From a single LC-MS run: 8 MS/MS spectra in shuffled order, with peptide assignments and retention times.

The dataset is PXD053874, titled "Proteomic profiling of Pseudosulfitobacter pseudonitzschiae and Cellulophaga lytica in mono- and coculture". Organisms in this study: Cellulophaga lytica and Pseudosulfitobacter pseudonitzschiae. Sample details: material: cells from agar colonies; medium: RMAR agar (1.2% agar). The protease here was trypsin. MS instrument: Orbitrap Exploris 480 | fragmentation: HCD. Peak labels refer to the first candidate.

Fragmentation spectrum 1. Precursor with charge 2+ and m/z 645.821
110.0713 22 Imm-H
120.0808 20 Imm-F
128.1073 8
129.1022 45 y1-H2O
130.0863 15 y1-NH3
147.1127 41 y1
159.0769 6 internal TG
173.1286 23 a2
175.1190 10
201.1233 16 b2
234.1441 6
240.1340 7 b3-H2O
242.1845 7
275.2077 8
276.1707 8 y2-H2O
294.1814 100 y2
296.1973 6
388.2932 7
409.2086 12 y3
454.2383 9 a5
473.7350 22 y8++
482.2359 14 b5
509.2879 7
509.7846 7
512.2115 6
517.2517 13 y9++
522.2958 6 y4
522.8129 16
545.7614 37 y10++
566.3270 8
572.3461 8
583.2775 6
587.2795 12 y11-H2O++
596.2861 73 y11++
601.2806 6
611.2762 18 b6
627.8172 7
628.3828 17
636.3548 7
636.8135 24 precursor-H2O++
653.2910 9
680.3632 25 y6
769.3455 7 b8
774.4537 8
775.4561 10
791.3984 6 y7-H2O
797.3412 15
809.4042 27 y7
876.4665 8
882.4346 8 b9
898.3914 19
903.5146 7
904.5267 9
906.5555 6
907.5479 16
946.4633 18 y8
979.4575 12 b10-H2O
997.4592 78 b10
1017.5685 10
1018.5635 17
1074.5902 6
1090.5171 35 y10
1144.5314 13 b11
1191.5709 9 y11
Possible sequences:
1) VTGSHEGTLDFK (99%)
tR = 16.6 min

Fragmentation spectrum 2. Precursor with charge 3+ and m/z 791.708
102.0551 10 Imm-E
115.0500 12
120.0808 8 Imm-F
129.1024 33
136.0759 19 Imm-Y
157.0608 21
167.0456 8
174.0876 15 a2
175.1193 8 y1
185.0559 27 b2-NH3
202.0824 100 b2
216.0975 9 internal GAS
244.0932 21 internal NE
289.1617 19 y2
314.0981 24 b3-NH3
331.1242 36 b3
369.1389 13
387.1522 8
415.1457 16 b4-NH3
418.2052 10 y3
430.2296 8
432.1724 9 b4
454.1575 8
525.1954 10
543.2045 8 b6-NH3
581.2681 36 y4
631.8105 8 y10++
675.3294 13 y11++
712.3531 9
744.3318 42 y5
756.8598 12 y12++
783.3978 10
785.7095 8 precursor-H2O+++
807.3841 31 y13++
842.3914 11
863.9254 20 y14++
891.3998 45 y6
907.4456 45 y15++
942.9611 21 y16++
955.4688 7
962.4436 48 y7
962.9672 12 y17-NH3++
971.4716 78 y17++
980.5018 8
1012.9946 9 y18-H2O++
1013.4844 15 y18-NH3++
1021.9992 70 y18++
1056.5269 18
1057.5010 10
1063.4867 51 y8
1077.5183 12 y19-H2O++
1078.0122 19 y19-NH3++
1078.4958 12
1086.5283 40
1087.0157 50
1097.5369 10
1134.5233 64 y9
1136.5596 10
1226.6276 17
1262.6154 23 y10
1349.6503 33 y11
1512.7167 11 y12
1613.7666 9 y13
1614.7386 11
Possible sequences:
1) SNETGASLTYSKATAFYYENR (99%)
tR = 28.8 min

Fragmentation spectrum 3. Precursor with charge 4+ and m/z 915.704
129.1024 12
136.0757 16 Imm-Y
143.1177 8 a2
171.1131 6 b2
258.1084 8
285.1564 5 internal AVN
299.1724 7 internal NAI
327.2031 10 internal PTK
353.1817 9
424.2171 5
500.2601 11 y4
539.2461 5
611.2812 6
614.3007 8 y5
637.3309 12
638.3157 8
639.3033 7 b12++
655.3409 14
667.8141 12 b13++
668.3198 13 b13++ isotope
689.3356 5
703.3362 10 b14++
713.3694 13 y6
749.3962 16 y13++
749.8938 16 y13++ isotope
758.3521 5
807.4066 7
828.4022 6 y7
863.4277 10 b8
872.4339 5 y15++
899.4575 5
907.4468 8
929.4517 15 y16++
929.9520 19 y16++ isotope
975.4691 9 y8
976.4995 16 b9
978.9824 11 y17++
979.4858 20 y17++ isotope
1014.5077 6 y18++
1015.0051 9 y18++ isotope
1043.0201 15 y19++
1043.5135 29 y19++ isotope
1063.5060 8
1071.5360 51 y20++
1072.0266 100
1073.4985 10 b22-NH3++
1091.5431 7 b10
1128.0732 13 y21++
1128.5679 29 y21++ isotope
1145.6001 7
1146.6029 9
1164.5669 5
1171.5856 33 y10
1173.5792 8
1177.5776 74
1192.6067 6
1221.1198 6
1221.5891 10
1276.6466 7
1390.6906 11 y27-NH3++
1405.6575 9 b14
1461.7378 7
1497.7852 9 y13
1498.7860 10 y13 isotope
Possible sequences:
1) GLYSEKNAIDEGGALGGAVNMDPTKPVFDVNPNNR (99%)
tR = 32.8 min

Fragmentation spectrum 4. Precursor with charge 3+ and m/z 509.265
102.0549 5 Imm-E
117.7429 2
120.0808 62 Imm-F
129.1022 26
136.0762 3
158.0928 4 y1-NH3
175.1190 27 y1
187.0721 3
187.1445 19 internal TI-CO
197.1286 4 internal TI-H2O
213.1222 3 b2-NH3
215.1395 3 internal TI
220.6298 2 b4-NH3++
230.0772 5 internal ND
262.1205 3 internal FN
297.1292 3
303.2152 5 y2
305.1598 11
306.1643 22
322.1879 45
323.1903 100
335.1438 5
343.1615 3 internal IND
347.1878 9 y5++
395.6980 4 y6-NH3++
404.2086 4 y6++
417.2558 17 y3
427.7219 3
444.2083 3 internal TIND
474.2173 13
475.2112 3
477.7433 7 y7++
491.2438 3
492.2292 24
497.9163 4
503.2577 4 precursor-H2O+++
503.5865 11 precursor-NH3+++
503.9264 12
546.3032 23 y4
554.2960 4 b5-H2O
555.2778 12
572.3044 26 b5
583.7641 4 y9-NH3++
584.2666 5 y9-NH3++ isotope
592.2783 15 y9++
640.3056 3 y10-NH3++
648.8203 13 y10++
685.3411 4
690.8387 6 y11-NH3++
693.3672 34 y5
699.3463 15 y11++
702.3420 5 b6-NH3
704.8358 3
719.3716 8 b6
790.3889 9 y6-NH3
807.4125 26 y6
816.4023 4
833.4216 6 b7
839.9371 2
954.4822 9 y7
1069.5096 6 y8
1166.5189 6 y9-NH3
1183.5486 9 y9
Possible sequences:
1) KTINDFNFENKR (99%)
tR = 18.6 min

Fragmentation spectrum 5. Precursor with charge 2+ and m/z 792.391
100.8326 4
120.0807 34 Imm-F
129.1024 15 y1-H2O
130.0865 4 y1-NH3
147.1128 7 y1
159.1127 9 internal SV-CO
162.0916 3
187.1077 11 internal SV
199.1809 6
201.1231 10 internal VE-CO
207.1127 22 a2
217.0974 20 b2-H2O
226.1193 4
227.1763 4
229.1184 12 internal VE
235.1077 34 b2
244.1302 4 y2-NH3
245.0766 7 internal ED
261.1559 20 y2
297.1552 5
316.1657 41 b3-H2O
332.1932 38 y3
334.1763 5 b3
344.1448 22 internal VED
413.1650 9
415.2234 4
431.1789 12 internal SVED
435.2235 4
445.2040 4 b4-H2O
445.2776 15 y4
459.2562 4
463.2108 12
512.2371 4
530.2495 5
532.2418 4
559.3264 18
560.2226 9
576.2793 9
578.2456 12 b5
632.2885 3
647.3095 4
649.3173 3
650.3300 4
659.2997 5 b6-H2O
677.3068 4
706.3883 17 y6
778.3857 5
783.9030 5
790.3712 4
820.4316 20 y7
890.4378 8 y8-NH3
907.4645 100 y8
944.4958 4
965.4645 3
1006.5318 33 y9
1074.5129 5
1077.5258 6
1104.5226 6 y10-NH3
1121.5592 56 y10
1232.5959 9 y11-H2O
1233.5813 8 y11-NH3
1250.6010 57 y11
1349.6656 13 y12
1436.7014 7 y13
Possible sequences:
1) FSVEDVSNFNIANK (99%)
tR = 33.7 min

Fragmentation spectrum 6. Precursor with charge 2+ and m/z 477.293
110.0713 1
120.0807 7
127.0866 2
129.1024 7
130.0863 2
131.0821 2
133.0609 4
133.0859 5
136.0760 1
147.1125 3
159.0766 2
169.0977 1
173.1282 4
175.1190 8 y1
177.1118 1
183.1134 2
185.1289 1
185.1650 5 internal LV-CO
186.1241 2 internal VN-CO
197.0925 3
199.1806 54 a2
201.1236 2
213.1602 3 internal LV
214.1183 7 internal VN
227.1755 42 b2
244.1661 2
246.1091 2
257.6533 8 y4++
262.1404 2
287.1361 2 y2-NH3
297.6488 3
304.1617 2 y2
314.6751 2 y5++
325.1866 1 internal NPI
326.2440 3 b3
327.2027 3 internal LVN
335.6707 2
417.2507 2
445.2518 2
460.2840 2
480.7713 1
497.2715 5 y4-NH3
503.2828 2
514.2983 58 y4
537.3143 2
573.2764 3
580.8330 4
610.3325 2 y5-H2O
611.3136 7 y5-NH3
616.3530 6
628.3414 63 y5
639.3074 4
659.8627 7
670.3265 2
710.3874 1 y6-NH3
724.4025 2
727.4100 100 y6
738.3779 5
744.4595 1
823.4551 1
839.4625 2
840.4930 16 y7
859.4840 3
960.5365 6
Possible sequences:
1) LLVNPIER (99%)
tR = 26.5 min

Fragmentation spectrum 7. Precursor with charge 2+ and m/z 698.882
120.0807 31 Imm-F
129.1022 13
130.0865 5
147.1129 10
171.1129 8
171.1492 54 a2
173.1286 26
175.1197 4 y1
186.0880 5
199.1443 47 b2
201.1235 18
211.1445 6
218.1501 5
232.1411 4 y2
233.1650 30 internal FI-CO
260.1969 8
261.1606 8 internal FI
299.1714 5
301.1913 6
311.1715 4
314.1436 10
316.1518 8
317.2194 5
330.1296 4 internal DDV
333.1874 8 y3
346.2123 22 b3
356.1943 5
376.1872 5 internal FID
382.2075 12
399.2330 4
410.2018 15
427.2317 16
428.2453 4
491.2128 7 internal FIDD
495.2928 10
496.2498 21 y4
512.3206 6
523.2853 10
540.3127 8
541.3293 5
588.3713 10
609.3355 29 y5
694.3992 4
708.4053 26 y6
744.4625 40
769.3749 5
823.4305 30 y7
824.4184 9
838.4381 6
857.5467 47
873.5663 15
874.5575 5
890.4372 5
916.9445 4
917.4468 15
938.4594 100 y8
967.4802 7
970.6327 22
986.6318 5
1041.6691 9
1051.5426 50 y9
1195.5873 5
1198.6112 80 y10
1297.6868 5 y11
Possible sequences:
1) VVFIDDVLYTGR (99%)
Another precursor seems to contribute: LGANAILGVSLAVAK, charge 2, m/z 698.93; its peaks: y1 = 147.1129, b2 = 171.1129, y2 = 218.1501, y3 = 317.2194, b4 = 356.1943, b5 = 427.2317, b6 = 540.3127, y6 = 588.3713, y8 = 744.4625, y9 = 857.5467, y10 = 970.6327, y11 = 1041.6691
tR = 38.9 min

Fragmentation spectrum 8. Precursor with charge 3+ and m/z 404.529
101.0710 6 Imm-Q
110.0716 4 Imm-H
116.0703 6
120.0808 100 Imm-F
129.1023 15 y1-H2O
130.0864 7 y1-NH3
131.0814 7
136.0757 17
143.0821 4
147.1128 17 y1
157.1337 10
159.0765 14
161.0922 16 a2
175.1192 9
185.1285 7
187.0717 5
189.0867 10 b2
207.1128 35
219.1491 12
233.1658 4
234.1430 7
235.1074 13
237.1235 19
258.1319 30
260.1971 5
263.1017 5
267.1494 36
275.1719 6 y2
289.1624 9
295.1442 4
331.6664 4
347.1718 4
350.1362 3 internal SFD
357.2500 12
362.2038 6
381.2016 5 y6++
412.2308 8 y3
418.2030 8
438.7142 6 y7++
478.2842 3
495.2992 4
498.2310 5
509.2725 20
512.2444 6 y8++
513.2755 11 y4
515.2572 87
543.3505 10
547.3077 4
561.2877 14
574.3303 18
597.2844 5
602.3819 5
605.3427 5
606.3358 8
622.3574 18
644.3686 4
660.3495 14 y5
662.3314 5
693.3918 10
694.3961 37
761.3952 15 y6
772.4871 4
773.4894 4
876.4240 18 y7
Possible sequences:
1) TSFDTFTHQK (99%)
tR = 19.2 min